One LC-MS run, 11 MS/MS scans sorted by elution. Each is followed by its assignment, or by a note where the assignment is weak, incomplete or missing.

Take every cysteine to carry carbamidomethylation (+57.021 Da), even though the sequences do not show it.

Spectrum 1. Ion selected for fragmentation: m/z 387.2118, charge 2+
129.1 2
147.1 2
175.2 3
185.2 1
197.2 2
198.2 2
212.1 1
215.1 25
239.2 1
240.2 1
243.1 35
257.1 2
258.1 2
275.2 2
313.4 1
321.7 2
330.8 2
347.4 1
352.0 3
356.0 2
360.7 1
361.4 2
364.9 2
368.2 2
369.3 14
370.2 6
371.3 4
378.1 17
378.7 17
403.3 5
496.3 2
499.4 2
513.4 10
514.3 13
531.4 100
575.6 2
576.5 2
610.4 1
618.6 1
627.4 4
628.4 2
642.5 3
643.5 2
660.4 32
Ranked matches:
1. IEQAANK (high, 85%)
Annotated peaks: y(1)-H2O (129.1) | y(1) (147.1) | a(2) (215.1) | b(2) (243.1) | y(6)-H2O²⁺ (321.7) | b(3) (371.3) | p-H2O²⁺ (378.1) | y(4) (403.3) | b(5) (513.4) | y(5)-NH3 (514.3) | y(5) (531.4) | b(6) (627.4) | y(6)-H2O (642.5) | y(6) (660.4)

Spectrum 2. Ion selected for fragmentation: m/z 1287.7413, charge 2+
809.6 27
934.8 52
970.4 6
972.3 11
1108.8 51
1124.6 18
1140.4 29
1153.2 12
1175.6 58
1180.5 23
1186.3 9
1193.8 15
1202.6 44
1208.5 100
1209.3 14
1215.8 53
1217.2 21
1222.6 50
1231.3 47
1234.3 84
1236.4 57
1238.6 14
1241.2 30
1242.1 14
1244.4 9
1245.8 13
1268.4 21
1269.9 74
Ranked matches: no peptide assigned

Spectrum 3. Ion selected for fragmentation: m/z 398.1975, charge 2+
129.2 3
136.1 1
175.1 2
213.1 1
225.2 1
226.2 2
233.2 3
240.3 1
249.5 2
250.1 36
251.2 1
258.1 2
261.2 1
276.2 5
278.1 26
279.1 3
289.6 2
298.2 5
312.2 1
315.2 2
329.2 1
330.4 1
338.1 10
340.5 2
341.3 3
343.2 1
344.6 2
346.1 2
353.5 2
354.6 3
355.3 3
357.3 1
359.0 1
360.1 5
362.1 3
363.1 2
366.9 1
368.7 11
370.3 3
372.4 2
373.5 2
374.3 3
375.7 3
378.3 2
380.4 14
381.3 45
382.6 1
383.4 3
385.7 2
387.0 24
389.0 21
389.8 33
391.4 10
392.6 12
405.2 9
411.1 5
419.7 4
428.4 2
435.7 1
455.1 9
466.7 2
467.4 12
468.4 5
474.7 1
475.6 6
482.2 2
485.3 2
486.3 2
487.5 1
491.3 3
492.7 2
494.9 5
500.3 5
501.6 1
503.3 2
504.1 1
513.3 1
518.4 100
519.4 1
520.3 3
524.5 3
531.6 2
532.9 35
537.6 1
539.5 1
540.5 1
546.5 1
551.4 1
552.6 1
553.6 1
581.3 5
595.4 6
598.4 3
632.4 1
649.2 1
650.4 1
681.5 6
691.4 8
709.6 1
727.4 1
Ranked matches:
1. SIGFDEK (low, 60%)
Annotated peaks: y(1)-H2O (129.2) | y(2) (276.2) | p-H2O²⁺ (389.0) | y(3) (391.4) | b(4) (405.2) | y(5) (595.4) | y(6)-NH3 (691.4)

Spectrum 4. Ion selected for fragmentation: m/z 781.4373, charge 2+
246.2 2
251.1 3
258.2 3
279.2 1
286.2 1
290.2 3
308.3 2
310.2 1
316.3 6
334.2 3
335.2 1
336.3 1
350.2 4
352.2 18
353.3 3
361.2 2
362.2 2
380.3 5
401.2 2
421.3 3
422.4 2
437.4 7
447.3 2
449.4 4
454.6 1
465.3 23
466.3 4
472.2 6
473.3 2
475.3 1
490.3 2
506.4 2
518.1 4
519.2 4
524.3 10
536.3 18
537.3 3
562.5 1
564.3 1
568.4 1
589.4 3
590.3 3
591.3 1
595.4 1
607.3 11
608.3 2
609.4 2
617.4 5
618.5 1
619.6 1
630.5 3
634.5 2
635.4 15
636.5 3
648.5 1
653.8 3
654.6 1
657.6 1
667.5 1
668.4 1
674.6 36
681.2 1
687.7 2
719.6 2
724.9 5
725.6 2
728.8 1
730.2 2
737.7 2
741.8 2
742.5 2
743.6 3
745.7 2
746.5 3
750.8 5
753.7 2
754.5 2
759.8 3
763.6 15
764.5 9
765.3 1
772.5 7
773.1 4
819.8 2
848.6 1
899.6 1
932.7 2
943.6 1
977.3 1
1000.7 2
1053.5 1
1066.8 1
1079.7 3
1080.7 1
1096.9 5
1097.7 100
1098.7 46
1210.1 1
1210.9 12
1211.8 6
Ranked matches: none found

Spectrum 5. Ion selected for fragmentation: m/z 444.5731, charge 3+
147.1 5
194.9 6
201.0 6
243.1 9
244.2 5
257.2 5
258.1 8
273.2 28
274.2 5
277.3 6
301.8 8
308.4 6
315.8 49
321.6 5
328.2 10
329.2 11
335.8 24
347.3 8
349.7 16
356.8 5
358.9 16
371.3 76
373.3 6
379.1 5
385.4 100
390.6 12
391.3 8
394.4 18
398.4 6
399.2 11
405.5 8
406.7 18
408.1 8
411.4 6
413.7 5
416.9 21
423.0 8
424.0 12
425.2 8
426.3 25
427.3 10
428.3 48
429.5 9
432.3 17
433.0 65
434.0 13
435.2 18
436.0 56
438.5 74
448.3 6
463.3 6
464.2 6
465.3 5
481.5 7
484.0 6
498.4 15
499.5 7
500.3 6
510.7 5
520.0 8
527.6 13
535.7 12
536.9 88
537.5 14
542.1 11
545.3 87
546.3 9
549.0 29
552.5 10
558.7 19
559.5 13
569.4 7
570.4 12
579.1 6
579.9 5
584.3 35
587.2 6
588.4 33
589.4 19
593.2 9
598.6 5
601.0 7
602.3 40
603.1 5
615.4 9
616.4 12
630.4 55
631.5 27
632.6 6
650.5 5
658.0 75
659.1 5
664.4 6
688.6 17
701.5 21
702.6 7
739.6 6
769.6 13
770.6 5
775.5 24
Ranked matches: unidentified

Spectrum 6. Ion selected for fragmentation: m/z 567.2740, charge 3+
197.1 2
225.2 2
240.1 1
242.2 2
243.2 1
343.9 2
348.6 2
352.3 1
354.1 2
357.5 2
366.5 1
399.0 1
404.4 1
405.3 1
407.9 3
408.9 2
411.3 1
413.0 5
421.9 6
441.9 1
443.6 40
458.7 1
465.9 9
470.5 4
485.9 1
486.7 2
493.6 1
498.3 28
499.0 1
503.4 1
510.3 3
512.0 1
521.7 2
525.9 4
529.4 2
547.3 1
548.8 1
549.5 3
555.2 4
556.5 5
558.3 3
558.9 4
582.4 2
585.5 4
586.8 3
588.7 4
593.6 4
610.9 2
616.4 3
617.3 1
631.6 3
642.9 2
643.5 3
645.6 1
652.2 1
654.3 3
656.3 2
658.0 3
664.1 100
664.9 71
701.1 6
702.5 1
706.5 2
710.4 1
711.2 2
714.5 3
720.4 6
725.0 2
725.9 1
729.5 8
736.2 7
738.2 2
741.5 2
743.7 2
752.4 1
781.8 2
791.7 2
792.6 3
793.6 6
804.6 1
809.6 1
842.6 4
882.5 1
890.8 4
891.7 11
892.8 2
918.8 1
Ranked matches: no reliable match

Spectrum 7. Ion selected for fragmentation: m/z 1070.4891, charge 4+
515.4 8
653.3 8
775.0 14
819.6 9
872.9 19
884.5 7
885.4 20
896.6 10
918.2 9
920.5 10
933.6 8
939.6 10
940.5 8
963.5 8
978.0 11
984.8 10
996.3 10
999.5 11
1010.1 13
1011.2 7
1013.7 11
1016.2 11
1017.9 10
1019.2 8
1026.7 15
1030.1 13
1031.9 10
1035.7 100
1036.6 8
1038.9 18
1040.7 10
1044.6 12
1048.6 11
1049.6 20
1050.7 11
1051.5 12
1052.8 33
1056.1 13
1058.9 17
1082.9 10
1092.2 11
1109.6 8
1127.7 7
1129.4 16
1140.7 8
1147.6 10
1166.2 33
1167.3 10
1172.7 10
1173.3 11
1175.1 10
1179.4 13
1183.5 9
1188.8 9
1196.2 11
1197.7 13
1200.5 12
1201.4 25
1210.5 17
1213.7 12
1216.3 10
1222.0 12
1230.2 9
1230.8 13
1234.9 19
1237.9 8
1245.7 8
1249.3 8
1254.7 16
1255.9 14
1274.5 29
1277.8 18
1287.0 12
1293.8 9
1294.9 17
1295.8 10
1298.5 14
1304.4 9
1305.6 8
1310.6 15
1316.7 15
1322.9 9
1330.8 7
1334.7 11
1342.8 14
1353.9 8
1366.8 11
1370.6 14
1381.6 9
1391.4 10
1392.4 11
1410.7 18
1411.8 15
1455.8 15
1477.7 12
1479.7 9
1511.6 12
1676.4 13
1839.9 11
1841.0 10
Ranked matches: no peptide assigned

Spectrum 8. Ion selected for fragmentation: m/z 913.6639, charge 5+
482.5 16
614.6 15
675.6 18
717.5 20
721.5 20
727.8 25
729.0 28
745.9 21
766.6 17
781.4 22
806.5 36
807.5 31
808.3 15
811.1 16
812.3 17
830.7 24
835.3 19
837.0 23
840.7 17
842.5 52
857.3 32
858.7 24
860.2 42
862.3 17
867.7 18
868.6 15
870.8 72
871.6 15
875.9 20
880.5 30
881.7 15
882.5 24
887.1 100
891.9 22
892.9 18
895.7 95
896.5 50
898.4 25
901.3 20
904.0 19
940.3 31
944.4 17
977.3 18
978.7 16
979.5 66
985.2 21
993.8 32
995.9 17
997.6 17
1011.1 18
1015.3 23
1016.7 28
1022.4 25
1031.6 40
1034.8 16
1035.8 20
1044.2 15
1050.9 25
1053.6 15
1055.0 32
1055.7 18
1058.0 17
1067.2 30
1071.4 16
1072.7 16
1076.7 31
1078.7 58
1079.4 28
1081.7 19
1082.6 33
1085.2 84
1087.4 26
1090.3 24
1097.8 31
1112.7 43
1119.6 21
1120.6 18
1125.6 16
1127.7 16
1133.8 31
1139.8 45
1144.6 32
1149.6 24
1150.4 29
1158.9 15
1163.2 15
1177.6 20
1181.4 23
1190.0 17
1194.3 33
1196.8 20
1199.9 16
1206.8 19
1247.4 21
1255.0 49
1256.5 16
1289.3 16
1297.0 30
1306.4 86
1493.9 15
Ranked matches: no reliable match

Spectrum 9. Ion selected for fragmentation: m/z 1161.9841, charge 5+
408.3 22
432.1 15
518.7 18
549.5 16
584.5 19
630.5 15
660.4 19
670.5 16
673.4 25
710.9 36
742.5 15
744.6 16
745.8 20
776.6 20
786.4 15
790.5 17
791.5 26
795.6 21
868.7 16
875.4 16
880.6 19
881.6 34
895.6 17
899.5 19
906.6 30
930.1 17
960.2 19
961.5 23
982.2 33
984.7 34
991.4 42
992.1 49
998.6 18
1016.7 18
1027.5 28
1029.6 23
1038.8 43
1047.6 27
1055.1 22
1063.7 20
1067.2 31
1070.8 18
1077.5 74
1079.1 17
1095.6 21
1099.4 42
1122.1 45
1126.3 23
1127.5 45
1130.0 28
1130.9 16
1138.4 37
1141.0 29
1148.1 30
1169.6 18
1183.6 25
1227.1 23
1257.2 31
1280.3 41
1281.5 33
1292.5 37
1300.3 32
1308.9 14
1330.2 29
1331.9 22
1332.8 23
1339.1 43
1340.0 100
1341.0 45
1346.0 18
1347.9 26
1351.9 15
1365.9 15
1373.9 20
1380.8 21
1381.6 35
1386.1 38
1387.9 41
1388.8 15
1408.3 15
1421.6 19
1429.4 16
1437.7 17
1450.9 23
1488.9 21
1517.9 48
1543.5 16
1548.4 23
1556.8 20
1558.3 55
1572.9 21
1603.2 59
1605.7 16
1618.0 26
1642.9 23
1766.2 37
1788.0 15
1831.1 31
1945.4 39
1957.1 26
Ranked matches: no reliable match

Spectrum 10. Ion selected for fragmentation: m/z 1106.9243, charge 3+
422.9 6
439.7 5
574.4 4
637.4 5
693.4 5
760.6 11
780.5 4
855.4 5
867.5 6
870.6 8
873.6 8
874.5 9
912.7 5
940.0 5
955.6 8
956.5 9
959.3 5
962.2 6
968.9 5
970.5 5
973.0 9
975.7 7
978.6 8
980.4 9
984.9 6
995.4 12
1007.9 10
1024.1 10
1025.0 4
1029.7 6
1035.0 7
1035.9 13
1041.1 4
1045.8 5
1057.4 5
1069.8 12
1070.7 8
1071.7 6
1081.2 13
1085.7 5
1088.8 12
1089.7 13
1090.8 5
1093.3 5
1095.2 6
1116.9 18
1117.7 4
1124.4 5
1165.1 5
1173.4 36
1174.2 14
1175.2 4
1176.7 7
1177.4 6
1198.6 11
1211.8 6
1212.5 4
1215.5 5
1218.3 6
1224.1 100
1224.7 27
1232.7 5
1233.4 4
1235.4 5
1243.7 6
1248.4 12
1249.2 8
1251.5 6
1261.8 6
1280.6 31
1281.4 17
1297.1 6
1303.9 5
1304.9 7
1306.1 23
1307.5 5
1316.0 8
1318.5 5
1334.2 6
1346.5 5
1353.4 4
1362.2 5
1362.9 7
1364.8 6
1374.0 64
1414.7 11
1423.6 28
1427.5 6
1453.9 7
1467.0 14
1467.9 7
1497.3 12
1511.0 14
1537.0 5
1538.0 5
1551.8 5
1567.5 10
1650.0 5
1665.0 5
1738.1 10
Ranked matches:
1. GAELVVAVDRPGTGGTVEAALGRIGVGGGDRGAQR (low, 50%)
Annotated peaks: y(18)²⁺ (870.6) | y(9) (873.6) | y(10)-NH3 (955.6) | y(11) (1029.7) | b(26)²⁺ (1224.1) | b(28)²⁺ (1280.6)

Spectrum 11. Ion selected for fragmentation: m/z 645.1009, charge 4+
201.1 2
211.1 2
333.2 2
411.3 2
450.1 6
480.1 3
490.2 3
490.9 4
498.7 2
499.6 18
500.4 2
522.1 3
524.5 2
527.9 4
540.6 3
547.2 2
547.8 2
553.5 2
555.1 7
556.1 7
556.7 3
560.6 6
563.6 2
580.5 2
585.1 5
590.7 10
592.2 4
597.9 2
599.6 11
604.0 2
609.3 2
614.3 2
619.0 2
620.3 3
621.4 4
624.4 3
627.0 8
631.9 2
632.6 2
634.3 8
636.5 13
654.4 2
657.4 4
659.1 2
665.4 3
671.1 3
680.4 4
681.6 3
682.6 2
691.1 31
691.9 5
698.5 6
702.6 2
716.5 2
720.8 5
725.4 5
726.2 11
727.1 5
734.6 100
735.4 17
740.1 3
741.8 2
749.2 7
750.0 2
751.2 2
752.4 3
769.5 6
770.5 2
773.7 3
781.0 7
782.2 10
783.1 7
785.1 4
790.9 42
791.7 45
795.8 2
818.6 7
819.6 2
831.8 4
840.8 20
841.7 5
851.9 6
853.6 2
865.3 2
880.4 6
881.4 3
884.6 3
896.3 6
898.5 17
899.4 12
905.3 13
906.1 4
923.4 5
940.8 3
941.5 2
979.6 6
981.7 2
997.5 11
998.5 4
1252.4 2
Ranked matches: no confident match

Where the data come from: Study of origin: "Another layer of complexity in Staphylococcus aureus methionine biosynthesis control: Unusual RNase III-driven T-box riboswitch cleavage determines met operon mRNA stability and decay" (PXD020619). The material is from Staphylococcus aureus subsp. aureus str. Newman. The digestion used trypsin. Ion dissociation was performed by CID. Fragments were measured at unit resolution, so match them within 0.5 m/z.